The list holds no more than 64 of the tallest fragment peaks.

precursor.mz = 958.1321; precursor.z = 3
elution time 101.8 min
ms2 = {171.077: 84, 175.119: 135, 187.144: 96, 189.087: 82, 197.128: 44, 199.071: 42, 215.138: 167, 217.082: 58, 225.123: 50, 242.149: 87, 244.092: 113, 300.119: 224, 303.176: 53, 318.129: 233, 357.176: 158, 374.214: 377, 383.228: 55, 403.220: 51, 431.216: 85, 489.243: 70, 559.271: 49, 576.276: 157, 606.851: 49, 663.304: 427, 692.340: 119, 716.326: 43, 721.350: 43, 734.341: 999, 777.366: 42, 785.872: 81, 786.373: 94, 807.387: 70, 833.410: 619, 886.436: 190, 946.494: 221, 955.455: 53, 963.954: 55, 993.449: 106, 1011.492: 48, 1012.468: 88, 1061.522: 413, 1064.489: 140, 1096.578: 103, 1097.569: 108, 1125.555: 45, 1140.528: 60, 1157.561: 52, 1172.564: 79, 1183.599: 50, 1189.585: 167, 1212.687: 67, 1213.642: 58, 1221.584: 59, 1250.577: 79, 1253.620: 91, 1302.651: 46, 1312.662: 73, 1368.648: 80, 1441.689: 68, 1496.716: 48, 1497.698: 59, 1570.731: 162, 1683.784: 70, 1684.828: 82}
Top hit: TSEIQGNRPLSEEELQDLVASSDAGAR, near certain
Modified residues: none; Explained intensity: 77%; Backbone bonds with an ion: 21 of 26; Organism: Ruegeria pomeroyi
What each peak is: 171.08: b2-H2O | 175.12: y1 | 189.09: b2 | 199.07: int(SE-H2O) | 217.08: int(SE) | 242.15: int(IQ) | 244.09: int(QD) | 300.12: b3-H2O | 303.18: y3 | 318.13: b3 | 357.18: int(LQD) | 374.21: y4 | 403.22: a4 | 431.22: b4 | 489.24: y5 | 559.27: b5 | 576.28: y6 | 663.30: y7 | 716.33: y8-H2O | 721.35: b13²⁺ | 734.34: y8 | 777.37: b14-NH3²⁺ | 785.87: b14²⁺ | 786.37: b14²⁺ 13C | 833.41: y9 | 886.44: b8 | 946.49: y10 | 963.95: b17²⁺ | 1011.49: b18-H2O²⁺ | 1061.52: y11 | 1096.58: b10 | 1157.56: y22²⁺ | 1172.56: y12-NH3 | 1183.60: b11 | 1189.59: y12 | 1221.58: y23²⁺ | 1302.65: y13 | 1312.66: b12 | 1441.69: b13 | 1570.73: b14

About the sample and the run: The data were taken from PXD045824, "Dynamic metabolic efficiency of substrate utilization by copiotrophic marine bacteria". Species in the dataset: Alteromonas macleodii and Ruegeria pomeroyi DSS-3. Sample conditions: strain: DSS-3; material: cells; medium: acetate. The digestion used trypsin. Run on Orbitrap Fusion.